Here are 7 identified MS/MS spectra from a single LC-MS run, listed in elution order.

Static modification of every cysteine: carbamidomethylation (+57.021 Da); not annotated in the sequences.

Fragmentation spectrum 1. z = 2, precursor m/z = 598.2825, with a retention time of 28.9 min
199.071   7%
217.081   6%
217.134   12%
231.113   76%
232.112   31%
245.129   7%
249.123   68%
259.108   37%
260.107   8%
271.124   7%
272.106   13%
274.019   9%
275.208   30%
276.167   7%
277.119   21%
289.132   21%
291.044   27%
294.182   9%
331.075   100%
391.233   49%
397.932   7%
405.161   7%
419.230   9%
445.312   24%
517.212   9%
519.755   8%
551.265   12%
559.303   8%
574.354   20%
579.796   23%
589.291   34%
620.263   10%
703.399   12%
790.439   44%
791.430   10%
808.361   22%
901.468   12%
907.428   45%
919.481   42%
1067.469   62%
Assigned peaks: y2 +FK 294.182 | y3 +P 391.233 | y4 +C 551.265 | y6 +EQ 808.361 | y7 +V 907.428 | y8 +C 1067.469 | b2 +KC 289.132 | y2-H2O 276.167 | b2-H2O 271.124 | b2-NH3 272.106 | int CPF 405.161
Best match: KCVEQCPFK [confident, 99%]
Bonds covered: 6 of 8 | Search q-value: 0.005 | Precursor neutral mass: 1194.550 Da

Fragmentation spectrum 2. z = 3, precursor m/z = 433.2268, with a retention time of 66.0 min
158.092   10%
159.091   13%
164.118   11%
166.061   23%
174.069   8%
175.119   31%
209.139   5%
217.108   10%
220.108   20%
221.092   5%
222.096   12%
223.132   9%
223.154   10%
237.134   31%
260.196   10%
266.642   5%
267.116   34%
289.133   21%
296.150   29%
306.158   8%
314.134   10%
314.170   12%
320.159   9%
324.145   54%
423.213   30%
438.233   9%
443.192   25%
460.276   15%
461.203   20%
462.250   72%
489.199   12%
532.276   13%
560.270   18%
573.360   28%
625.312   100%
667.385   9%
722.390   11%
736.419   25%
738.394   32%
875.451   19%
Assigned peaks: y1 +R 175.119 | y2 +M 306.158 | y4 +GV 462.250 | y5 +Y 625.312 | y6 +I 738.394 | y7 +H 875.451 | y7^2 438.233 | b2 +VH 237.134 | b3 +W 423.213 | b4 +H 560.270 | y1-NH3 158.092 | y2-NH3 289.133 | a2 209.139 | a4 532.276 | int YG 221.092 | int HW-CO 296.150 | int YGV 320.159 | int HW 324.145 | int HWH 461.203 | immonium W 159.091
Best match: VHWHIYGVMR [confident, 99%]
Bonds covered: 7 of 9 | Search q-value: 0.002 | Precursor neutral mass: 1296.659 Da

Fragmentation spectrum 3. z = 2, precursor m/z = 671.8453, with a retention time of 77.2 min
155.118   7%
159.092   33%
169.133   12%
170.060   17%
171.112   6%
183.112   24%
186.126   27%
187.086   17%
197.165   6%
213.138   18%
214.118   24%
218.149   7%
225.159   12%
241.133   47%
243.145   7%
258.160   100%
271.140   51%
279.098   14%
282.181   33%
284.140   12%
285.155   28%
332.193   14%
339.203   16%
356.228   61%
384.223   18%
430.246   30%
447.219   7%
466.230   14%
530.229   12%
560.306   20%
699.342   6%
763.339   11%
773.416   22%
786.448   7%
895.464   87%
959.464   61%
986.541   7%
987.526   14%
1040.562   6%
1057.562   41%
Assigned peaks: y3 +PWK 430.246 | y6 +EGM[+15.9949] 763.339 | y8 +PV 959.464 | b3 +GGV 214.118 | b4 +G 271.140 | b5 +L 384.223 | y6-CH4SO 699.342 | y8-CH4SO 895.464 | a3 186.126 | a4 243.145 | a5 356.228 | int PVEGM[+15.9949] 530.229 | immonium W 159.092
Best match: GGVGLPVEGM[+15.9949]PWK [fairly confident, 90%]
Bonds covered: 5 of 12 | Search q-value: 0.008 | Precursor neutral mass: 1341.676 Da

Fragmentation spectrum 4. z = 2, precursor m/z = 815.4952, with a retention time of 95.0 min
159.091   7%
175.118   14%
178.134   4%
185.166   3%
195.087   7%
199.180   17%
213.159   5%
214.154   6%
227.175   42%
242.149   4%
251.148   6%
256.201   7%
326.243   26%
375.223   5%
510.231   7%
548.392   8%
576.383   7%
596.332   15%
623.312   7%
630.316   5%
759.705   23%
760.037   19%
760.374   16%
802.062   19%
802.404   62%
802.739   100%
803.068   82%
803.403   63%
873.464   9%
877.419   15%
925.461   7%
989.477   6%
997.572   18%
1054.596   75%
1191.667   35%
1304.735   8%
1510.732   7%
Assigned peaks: y1 +R 175.118 | y9 997.572 | y10 +G 1054.596 | y11 +H 1191.667 | y11^2 596.332 | y12 +L 1304.735 | b2 +LL 227.175 | b3 +V 326.243 | b5 +LH 576.383 | a2 199.180 | a5 548.392
Best match: LLVLHGPNLNLLGTR [fairly confident, 90%]
Bonds covered: 6 of 14 | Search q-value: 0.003 | Precursor neutral mass: 1628.976 Da

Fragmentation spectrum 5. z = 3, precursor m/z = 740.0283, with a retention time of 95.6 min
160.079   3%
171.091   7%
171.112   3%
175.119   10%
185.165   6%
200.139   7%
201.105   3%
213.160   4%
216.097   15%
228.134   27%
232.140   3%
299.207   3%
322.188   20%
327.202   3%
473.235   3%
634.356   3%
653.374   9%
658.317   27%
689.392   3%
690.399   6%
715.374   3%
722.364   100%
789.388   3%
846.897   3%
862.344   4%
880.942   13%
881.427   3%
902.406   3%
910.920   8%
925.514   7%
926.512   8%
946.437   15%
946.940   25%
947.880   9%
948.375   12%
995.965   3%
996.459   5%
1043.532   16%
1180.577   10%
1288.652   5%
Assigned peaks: y1 +R 175.119 | y5 653.374 | y9 1043.532 | y10 +H 1180.577 | y16^2 910.920 | y17^2 +A 946.437 | y18^2 +V 995.965 | b3 +GGL 228.134 | b4 +V 327.202 | y16-NH3^2 902.406 | a3 200.139 | a4 299.207 | y17^2 M+1 946.940 | y18^2 M+1 996.459
Best match: GGLVAEDGTTHHGAFDFAFLR [fairly confident, 90%]
Bonds covered: 7 of 20 | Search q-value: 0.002 | Precursor neutral mass: 2217.063 Da

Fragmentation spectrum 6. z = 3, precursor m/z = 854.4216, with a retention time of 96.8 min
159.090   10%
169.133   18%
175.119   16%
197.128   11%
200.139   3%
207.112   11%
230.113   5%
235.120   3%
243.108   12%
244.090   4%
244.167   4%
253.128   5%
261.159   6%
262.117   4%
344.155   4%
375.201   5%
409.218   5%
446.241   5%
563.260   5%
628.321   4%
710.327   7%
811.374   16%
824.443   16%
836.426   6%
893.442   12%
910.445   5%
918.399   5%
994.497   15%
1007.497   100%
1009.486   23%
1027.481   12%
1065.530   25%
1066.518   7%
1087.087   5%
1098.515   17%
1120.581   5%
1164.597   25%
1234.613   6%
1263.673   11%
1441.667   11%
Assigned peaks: y1 +R 175.119 | y4 +CID 563.260 | y5 +F 710.327 | y6 +T 811.374 | y7 +V 910.445 | y8 +P 1007.497 | y9 +L 1120.581 | y10 +N 1234.613 | b9 1027.481 | b10 +A 1098.515 | b13 +TQN 1441.667 | a2 207.112 | int PV-CO 169.133 | int PV 197.128 | int TQ 230.113 | int QN 243.108 | int DQ 244.090 | int TQN 344.155
Best match: AYDQVVHDVATQNLPVTFCIDR [fairly confident, 90%]
Bonds covered: 10 of 21 | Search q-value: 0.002 | Precursor neutral mass: 2560.243 Da

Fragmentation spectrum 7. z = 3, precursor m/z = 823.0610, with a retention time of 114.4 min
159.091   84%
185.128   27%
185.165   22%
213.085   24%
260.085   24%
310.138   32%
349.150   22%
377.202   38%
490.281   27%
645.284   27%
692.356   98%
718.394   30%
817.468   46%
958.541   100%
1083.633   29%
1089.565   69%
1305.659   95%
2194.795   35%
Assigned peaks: y3 +TEK 377.202 | y4 +L 490.281 | y6 +EV 718.394 | y7 +V 817.468 | y12^2 692.356 | b2 +LA 185.128 | b6-NH3 645.284 | int DP 213.085 | int SGD 260.085 | int DPP 310.138 | int ANY 349.150 | immonium W 159.091
Best match: LANYAEYSGDPPDWAVEVLTEK [fairly confident, 90%]
Bonds covered: 6 of 21 | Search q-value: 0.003 | Precursor neutral mass: 2466.161 Da

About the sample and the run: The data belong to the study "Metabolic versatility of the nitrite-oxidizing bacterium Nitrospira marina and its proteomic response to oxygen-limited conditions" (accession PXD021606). The material is from Nitrospira marina Nb-295. Nitrospira marina Nb-295 genome was analysed and its physiology tested; the proteome was compared between cultures grown at atmospheric O2 (~200 µM) and O2-limiting conditions (~5.6 µM). Cells were harvested in exponential growth from replicate cultures of each treatment and analysed by shotgun proteomics with spectral counting. The sample: strain: Nb-295; material: cells. Digestion protease: trypsin. Acquisition instrument: Q Exactive.